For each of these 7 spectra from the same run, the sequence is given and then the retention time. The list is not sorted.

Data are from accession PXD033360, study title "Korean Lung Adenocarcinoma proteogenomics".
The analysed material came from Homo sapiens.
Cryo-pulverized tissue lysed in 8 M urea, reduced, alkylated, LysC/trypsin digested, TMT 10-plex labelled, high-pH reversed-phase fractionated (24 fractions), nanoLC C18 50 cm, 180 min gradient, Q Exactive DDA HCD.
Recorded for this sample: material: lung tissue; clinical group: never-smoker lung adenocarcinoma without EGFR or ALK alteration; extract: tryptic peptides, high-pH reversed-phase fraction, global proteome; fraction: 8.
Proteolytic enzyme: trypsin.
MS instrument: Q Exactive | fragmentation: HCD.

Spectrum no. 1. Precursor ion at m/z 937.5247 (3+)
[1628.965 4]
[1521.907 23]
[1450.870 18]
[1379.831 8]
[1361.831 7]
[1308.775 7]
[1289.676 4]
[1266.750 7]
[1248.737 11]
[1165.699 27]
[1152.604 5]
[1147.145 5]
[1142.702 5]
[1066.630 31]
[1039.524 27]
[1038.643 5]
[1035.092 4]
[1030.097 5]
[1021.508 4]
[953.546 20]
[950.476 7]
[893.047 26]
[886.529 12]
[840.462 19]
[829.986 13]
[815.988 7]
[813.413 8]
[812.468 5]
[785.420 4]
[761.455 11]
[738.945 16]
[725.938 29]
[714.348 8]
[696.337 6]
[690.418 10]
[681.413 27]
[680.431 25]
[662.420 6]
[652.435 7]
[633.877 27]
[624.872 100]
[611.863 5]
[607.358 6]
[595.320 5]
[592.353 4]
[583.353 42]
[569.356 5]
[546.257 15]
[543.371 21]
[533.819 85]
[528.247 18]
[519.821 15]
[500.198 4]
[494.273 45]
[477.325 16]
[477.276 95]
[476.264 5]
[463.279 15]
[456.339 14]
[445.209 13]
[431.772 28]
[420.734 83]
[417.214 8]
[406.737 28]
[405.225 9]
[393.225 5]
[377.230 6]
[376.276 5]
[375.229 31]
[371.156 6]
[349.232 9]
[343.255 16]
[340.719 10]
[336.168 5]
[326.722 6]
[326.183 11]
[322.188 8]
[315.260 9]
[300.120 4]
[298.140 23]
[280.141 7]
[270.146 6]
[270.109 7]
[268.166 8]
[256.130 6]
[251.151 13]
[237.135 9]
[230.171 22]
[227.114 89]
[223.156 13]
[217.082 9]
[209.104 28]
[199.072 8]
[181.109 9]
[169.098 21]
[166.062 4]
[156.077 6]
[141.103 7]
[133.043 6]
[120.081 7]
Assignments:
- Imm-F, 120.081
- Imm-C(cam), 133.043
- int(PA-CO), 141.103
- int(PA), 169.098
- y2-H2O, 209.104
- int(HL-CO), 223.156
- y2, 227.114
- whole tag, 230.171
- int(VH), 237.135
- int(HL), 251.151
- int(PAV), 268.166
- int(TPA), 270.146
- int(AAH), 280.141
- int(PAE), 298.140
- a1, 315.260
- int(AHL), 322.188
- y3, 326.183
- b4++, 340.719
- b1, 343.255
- int(LAAH), 393.225
- int(PAVH), 405.225
- int(FTPA), 417.214
- b5++, 420.734
- int(PAEF), 445.209
- b2, 456.339
- b6++, 477.276
- y5, 494.273
- b7++, 533.819
- b3, 543.371
- int(PAEFT), 546.257
- b8++, 583.353
- y6, 595.320
- b9-H2O++, 624.872
- b9++, 633.877
- a4, 652.435
- b4-H2O, 662.420
- b4, 680.431
- b10-H2O++, 681.413
- b10++, 690.418
- b11++, 725.938
- b12++, 761.455
- a5, 812.468
- b13++, 829.986
- b5, 840.462
- b14++, 886.529
- b6, 953.546
- y10-H2O, 1021.508
- b17++, 1035.092
- y10, 1039.524
- b7, 1066.630
- y11, 1152.604
- b8, 1165.699
- b9-H2O, 1248.737
- b9, 1266.750
- y12, 1289.676
- b10-H2O, 1361.831
- b10, 1379.831
- b11, 1450.870
- b12, 1521.907
Ranking:
* (+229.16)-LLSHC(+57.02)LLVTLAAHLPAEFTPAVHA	99%
Eluted at 173.3 min

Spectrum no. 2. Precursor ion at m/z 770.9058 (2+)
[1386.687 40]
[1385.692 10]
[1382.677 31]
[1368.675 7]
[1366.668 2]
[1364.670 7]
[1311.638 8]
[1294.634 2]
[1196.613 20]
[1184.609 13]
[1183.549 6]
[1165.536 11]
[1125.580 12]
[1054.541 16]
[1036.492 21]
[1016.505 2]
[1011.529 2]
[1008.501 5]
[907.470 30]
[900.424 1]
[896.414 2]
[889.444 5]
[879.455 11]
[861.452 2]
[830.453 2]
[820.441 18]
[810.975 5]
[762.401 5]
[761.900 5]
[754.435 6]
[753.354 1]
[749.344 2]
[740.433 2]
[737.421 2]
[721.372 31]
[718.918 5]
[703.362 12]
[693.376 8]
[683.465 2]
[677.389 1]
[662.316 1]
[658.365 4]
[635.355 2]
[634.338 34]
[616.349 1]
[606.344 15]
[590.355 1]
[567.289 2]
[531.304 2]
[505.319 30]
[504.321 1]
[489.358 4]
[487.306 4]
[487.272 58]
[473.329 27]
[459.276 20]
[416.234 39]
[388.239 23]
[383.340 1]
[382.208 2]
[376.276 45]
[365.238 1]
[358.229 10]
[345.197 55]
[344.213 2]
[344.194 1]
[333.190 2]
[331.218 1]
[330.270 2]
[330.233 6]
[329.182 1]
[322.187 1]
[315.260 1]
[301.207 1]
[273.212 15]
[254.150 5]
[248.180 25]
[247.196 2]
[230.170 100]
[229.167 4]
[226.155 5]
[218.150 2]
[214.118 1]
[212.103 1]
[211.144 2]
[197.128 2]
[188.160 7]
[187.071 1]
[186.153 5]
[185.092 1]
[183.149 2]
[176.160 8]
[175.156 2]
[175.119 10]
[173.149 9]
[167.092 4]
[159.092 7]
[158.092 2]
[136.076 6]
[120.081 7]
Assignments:
- Imm-F, 120.081
- Imm-W, 159.092
- whole tag, 230.170
- b1, 345.197
- y1, 376.276
- a2, 388.239
- b2, 416.234
- a3, 459.276
- b3, 487.272
- y2-H2O, 487.306
- y2, 505.319
- a4, 606.344
- y3-H2O, 616.349
- b4, 634.338
- a5, 693.376
- b5-H2O, 703.362
- b5, 721.372
- p-H2O++, 761.900
- p-H2O++ 13C, 762.401
- y4, 820.441
- b6-H2O, 889.444
- y5, 907.470
- a7, 1008.501
- b7, 1036.492
- y6, 1054.541
- y7, 1125.580
- b8, 1165.536
- y8, 1196.613
Ranking:
* (+229.16)-DAAFSWEEK(+229.16)	99%
Eluted at 145.9 min

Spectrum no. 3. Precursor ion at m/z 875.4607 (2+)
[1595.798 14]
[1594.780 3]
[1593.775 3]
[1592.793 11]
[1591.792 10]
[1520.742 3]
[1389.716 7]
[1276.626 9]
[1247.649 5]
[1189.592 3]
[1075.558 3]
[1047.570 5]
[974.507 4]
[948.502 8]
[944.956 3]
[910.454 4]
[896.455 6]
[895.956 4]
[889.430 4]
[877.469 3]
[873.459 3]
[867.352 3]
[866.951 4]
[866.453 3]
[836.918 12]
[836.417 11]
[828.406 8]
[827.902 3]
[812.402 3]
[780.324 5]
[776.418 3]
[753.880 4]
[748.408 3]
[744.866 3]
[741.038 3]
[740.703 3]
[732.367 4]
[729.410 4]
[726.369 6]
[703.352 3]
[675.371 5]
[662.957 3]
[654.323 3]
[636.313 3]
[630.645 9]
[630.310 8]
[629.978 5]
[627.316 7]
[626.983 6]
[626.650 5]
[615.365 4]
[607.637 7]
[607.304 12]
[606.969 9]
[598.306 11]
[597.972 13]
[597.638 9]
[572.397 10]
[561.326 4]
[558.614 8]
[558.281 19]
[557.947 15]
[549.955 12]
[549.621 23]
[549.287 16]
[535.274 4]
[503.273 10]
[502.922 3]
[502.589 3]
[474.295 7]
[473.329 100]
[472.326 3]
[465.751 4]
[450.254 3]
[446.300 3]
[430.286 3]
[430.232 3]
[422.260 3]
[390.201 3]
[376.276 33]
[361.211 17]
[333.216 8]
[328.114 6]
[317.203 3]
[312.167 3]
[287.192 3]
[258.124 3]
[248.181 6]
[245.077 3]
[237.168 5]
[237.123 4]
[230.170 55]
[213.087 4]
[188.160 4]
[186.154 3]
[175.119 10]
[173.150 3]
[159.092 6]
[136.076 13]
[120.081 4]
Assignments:
- Imm-W, 159.092
- y1, 175.119
- whole tag, 230.170
- a1, 333.216
- b1, 361.211
- a2, 446.300
- b2, 474.295
- y4, 503.273
- b3, 561.326
- y12-NH3++, 630.310
- b4, 675.371
- y6, 703.352
- b5, 776.418
- p-H2O++, 866.453
- p-NH3++, 866.951
- y8, 873.459
- b6, 877.469
- b7, 948.502
- y9, 974.507
- b8, 1047.570
- y10, 1075.558
- y11, 1189.592
- b10, 1247.649
- y12, 1276.626
- y13, 1389.716
Ranking:
* (+229.16)-MLSNTTAVAEAWAR	99%
Eluted at 156.7 min

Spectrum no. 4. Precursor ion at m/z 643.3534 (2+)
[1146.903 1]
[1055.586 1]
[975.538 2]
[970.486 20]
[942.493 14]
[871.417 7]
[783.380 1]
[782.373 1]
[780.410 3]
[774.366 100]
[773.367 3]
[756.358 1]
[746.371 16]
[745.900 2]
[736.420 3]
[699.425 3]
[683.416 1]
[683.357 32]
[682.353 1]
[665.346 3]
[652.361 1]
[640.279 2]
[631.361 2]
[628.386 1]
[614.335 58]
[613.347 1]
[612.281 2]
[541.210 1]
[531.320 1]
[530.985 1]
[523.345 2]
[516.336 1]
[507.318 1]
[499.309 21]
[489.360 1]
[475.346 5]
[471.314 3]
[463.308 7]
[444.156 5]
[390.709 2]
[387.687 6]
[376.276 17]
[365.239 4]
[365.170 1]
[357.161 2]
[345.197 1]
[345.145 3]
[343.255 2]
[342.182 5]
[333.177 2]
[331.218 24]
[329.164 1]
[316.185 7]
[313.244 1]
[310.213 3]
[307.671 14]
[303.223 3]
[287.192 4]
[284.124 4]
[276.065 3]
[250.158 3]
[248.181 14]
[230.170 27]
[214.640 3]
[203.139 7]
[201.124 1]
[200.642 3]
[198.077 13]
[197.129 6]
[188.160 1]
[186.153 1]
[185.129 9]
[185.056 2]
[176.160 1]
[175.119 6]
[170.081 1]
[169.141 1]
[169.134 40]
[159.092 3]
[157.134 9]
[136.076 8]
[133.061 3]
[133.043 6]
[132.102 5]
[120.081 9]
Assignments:
- y1, 132.102
- Imm-C(cam), 133.043
- int(PV-CO), 169.134
- y2-H2O, 185.129
- int(PV), 197.129
- y2, 203.139
- whole tag, 230.170
- int(DC(+57.02)), 276.065
- int(PAD), 284.124
- a1, 303.223
- int(PVI), 310.213
- b1, 331.218
- int(C(+57.02)PV), 357.161
- int(PADC(+57.02)), 444.156
- a3, 471.314
- b3, 499.309
- int(PADC(+57.02)P), 541.210
- b4, 614.335
- int(PADC(+57.02)PV), 640.279
- a5, 746.371
- b5-H2O, 756.358
- b5, 774.366
- b6, 871.417
- a7, 942.493
- b7, 970.486
Ranking:
* (+229.16)-TPADC(+57.02)PVIAI	99%
Eluted at 162.7 min

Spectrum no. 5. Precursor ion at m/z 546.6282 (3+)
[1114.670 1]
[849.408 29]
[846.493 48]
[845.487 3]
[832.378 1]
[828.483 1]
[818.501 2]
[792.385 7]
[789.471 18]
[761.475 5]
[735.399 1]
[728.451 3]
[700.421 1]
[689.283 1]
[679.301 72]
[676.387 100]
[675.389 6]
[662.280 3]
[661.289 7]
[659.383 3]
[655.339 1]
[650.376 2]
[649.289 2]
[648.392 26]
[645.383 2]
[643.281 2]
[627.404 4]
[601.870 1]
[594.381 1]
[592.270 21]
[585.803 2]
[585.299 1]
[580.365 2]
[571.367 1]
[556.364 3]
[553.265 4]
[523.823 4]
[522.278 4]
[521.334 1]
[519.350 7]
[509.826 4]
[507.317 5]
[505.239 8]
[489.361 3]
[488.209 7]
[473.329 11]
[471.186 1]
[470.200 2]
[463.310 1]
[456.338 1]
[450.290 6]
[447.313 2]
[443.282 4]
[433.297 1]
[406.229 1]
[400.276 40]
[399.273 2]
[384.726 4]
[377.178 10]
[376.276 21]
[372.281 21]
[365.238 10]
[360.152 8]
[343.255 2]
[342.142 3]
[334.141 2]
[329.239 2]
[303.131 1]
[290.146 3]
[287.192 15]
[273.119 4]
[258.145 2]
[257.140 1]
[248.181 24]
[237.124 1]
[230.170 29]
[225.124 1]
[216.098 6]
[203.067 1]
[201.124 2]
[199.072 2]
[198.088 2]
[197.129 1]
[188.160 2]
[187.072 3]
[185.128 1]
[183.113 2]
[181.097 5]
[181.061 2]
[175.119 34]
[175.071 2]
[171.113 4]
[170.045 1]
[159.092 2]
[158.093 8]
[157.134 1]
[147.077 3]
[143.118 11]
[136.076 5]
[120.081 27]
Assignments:
- Imm-F, 120.081
- int(LG-CO), 143.118
- int(SS-CO), 147.077
- y1-NH3, 158.093
- int(LG), 171.113
- int(SS), 175.071
- y1, 175.119
- int(IS-H2O), 183.113
- int(SQ-H2O), 198.088
- int(IS), 201.124
- int(SD), 203.067
- int(SQ), 216.098
- whole tag, 230.170
- int(GIS), 258.145
- y2-NH3, 273.119
- b1, 287.192
- y2, 290.146
- int(SSQ), 303.131
- y3-NH3, 360.152
- a2, 372.281
- y3, 377.178
- b2, 400.276
- y4-NH3, 488.209
- y4, 505.239
- a3, 519.350
- y5, 592.270
- a4, 648.392
- y6-H2O, 661.289
- y6-NH3, 662.280
- b4, 676.387
- y6, 679.301
- a5, 761.475
- b5, 789.471
- y7, 792.385
- a6, 818.501
- b6-H2O, 828.483
- y8-NH3, 832.378
- b6, 846.493
- y8, 849.408
Ranking:
* (+229.16)-GIFELGISSQSDR	99%
Eluted at 157.5 min

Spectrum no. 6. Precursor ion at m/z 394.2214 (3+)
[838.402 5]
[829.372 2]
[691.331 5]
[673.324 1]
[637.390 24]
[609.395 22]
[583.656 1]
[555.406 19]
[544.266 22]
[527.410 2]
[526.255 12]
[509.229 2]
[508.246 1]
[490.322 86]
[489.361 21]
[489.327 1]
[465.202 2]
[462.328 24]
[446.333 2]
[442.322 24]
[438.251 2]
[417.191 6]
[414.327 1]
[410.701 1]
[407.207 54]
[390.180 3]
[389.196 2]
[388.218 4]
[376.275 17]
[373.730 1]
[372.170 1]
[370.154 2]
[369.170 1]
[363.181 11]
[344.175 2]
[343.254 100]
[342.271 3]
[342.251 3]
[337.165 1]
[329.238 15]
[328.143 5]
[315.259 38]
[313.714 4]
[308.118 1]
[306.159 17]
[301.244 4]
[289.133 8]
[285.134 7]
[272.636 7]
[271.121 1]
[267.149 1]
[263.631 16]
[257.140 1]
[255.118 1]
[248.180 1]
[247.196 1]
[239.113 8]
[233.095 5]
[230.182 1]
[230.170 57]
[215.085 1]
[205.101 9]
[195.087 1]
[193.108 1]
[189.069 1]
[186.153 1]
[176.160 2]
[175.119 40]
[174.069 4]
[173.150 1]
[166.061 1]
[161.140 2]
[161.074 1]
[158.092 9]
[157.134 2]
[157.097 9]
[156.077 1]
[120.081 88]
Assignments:
- Imm-F, 120.081
- y1-NH3, 158.092
- y1, 175.119
- int(TM-CO), 205.101
- int(TM-H2O), 215.085
- whole tag, 230.170
- int(TM), 233.095
- int(HT), 239.113
- int(FH-CO), 257.140
- y4-H2O++, 263.631
- y4++, 272.636
- int(FH), 285.134
- y2-NH3, 289.133
- y2, 306.159
- a1, 315.259
- y5-H2O++, 337.165
- b1, 343.254
- int(HTM), 370.154
- p-H2O+++, 388.218
- y3-H2O, 389.196
- y3-NH3, 390.180
- y3, 407.207
- y6-H2O++, 410.701
- b5++, 438.251
- a2, 462.328
- b2, 490.322
- y4-H2O, 526.255
- y4, 544.266
- a3, 609.395
- b3, 637.390
- y5-H2O, 673.324
- y5, 691.331
- y6, 838.402
Ranking:
* (+229.16)-LFFHTMR	99%
Eluted at 130.8 min

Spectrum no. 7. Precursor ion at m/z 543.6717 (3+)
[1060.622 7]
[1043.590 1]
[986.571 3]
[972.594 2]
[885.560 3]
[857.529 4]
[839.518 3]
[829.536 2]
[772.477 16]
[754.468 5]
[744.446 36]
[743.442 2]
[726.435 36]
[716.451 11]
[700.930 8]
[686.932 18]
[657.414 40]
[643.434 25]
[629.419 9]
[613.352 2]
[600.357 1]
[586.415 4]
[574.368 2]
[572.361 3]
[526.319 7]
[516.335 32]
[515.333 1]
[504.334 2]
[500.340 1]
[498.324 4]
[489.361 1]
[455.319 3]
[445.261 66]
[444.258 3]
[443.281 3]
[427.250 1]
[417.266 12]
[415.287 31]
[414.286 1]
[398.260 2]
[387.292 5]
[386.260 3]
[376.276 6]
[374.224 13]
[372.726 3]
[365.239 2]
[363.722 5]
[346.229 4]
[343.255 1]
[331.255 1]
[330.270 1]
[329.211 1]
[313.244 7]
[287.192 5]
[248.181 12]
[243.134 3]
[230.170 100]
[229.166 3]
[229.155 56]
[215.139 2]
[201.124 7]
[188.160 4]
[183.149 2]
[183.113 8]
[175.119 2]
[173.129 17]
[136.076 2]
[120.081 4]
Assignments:
- int(IS-CO), 173.129
- int(IS-H2O), 183.113
- int(IS), 201.124
- int(LE-CO), 215.139
- y2, 229.155
- whole tag, 230.170
- int(LE), 243.134
- b1, 287.192
- a2, 346.229
- b2, 374.224
- int(GK(+229.16)-CO), 387.292
- int(GK(+229.16)), 415.287
- a3, 417.266
- b3-H2O, 427.250
- y6++, 443.281
- b3, 445.261
- int(K(+229.16)P), 455.319
- b4-H2O, 526.319
- y3, 586.415
- a5, 629.419
- y4, 643.434
- b5, 657.414
- b10++, 700.930
- a6, 716.451
- b6-H2O, 726.435
- b6, 744.446
- y5-H2O, 754.468
- y5, 772.477
- a7, 829.536
- b7-H2O, 839.518
- b7, 857.529
- y6, 885.560
- y7, 972.594
- b8, 986.571
- b9, 1043.590
Ranking:
* (+229.16)-GSAVISLEGK(+229.16)PL	99%
Eluted at 153.6 min